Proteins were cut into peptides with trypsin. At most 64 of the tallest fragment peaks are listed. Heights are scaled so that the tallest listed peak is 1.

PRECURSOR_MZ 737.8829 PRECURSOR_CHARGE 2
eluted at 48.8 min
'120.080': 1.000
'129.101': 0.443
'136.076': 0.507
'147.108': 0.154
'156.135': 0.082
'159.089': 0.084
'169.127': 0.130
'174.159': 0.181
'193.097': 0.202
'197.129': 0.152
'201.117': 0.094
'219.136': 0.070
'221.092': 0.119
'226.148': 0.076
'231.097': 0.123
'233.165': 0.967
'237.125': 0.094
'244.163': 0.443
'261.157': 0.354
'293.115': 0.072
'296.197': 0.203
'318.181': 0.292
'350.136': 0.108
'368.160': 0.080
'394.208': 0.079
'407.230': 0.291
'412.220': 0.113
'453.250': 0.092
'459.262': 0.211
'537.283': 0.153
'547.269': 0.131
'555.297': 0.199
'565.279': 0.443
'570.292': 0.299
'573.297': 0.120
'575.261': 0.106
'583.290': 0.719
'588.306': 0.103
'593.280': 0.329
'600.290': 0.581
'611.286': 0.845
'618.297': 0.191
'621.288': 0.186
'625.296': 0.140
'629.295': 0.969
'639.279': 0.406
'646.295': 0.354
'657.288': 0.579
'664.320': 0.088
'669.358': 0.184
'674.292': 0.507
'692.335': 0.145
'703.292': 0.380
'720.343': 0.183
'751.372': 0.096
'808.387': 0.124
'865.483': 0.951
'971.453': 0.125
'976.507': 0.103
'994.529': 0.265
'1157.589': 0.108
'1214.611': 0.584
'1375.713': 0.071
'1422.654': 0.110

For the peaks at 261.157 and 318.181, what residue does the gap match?
Observed difference: 57.024. Matching residue: glycine (G). Residue mass: 57.021.

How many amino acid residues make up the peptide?
Peptide length = 12 residues.

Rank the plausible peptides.
#1 LFGYEPVVYYPK (confidence 99%)

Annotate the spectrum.
244.163: y2
407.230: y3
570.292: y4
669.358: y5
865.483: y7
994.529: y8
1157.589: y9
1214.611: y10
261.157: b2
318.181: b3
129.101: y1-H2O
976.507: y8-H2O
233.165: a2
296.197: int(PVV)
350.136: int(GYE)
368.160: int(FGY)
459.262: int(PVVY)
120.080: imm(F)
136.076: imm(Y)

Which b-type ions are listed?
b2 and b3.

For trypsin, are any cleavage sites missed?
None present.